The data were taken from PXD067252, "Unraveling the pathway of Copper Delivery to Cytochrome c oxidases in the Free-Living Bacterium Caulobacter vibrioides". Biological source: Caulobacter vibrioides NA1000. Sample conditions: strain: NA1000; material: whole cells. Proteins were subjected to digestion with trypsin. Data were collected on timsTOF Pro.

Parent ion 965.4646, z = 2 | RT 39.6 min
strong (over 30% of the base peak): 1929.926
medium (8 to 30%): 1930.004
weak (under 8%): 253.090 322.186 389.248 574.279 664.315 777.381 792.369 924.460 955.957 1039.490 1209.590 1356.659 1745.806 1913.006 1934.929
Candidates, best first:
1. IAHDHFAVDFIC(cam)DTLR, good, 90%
PTMs: carbamidomethylation on C12 | Elemental formula: C86H128N24O25S | Error: -2.9 ppm | Share of listed intensity explained: 88% | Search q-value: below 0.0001 | From protein: Chemotaxis motA protein (motA, A0A0H3C5K4) | Order taken from the database: I1-A2, D4-H5, C12-D13, T14-R16
Ion assignments:
mz,ion
322.186,b3
389.248,y3
574.279,b5
664.315,y5
777.381,y6
792.369,b7
924.460,y7
1039.490,y8
1209.590,y10
1356.659,y11
1745.806,y14
1929.926,precursor